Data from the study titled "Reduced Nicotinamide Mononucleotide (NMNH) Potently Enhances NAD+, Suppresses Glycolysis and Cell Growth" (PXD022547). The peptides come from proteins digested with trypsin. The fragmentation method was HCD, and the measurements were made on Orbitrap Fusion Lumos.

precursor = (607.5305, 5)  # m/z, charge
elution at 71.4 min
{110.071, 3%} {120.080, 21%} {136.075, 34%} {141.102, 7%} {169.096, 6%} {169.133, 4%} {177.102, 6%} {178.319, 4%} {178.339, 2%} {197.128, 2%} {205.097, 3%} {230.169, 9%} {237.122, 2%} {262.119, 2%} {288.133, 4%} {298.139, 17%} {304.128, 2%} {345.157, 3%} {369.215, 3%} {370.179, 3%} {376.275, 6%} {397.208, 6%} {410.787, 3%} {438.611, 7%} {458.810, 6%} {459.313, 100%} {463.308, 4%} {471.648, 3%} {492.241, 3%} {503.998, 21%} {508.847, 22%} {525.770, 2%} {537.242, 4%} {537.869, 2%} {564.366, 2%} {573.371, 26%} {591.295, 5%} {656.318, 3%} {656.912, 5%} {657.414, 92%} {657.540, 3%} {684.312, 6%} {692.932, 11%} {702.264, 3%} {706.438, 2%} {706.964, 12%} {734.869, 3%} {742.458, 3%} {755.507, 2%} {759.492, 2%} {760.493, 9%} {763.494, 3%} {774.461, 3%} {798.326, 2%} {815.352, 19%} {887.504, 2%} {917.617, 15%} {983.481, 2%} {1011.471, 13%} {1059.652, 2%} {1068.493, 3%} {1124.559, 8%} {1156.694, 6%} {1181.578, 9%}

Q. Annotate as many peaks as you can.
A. y(1) 376.275, y(2) 463.308, y(3)(2+) 410.787, y(4) 917.617, y(4)(2+) 459.313, y(5)(2+) 508.847, y(6)(2+) 573.371, y(8)(2+) 657.414, y(8)(3+) 438.611, y(9)(2+) 692.932, y(10)(2+) 774.461, b(5) 537.242, b(6) 684.312, b(7) 815.352, b(9) 1011.471, b(10) 1124.559, b(11) 1181.578, b(11)(2+) 591.295, y(6)-H2O(2+) 564.366, b(7)-NH3 798.326, b(12)-NH3(2+) 656.318, a(9) 983.481, int AP-CO 141.102, int AP 169.096, int PV-CO 169.133, int GF-CO 177.102, int PV 197.128, int GF 205.097, int GFG 262.119, int PAE 298.139, int PAEV 397.208, H immonium 110.071, F immonium 120.080, Y immonium 136.075, cleaved tag 230.169

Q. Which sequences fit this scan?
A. LNDGHFMPVLGFGTYAPAEVPK[+229.1629]SK[+229.1629]
Certainty: 0.99

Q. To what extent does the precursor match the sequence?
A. The deviation from the calculated m/z of 607.5313 is -1.3 ppm.

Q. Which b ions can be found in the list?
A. b5, b6, b7, b9, b10 and b11.

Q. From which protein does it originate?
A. Aldo-keto reductase family 1 member C1 (AKR1C1, Q04828), residues 10 to 33; number of other genes with the same peptide: 1.